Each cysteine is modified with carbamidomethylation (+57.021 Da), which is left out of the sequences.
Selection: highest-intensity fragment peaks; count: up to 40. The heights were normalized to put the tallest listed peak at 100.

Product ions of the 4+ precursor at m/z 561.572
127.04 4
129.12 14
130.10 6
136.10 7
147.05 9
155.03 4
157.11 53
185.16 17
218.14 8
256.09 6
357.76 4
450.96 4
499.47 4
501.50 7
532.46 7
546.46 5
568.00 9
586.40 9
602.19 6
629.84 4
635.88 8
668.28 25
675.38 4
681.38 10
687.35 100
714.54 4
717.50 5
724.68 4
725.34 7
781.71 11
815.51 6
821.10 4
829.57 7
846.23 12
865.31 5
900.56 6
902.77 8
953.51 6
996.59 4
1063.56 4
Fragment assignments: y(1) +K 147.05; y(2) +A 218.14; y(6) 586.40; y(7) +K 714.54; y(7)^2+ 357.76; y(8) +D 829.57; y(9) +A 900.56; y(9)^2+ 450.96; y(10) +Y 1063.56; y(10)^2+ 532.46; y(11)^2+ +A 568.00; y(14)^2+ +VAE 717.50; y(15)^2+ +K 781.71; y(16)^2+ +E 846.23; y(17)^2+ +L 902.77; y(18)^2+ +T 953.51; y(18)^3+ 635.88; y(20)^3+ +GP 687.35; b(2) +AL 185.16; y(1)-H2O 129.12; b(11)-H2O^2+ 546.46; a(2) 157.11; y(19)^3+ or y(13)^2+ 668.28; y(20)-H2O^3+ or y(20)-NH3^3+ 681.38; imm. Y 136.10
Ranked matches: {"ALGPTLEKVAEAYADKGVVLAK": "99%"}
Modified residues: none
Calculated mass: 2242.2573 Da
Explained intensity: 83%
Bond coverage: 14 of 21
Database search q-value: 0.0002

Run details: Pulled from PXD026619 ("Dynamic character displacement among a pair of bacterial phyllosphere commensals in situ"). Species in the dataset: Rhizobium sp. Leaf68 and Sphingomonas sp. Leaf257. The digesting enzyme was trypsin. The mass spectrometer used was Orbitrap Fusion, with HCD as the fragmentation method. Fragments were measured at unit resolution, so match them within 0.5 m/z.